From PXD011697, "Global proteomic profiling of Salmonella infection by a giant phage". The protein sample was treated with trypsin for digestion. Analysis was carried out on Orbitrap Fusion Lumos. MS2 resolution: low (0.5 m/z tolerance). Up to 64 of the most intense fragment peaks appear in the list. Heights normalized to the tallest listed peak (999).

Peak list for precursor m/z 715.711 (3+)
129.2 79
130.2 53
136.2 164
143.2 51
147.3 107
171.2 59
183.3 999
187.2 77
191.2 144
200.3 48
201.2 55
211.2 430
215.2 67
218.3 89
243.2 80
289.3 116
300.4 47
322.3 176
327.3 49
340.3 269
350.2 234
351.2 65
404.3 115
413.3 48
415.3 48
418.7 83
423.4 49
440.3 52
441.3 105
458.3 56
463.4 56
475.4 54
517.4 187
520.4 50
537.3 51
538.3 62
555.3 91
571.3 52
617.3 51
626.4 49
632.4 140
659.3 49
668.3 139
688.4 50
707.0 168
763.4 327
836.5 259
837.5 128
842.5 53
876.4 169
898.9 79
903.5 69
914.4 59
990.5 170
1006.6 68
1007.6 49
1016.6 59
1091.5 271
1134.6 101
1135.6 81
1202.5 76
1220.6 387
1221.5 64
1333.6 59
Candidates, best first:
#1 YWLYNATVGAGLPINHTVR, almost certain
Modified residues: none | Molecular formula: C100H149N27O26 | Bond coverage: 8 of 18 | Measured neutral mass: 2144.111 Da
Fragment assignments:
| m/z | ion |
|---|---|
| 836.5 | y7 |
| 418.7 | y7++ |
| 475.4 | y8++ |
| 1006.6 | y9 |
| 1134.6 | y11 |
| 617.3 | y12++ |
| 668.3 | y13++ |
| 350.2 | b2 |
| 463.4 | b3 |
| 322.3 | a2 |
| 136.2 | imm. Y |
| 351.2 | b2 isotope |
| 837.5 | y7 isotope |
| 1007.6 | y9 isotope |
| 1135.6 | y11 isotope |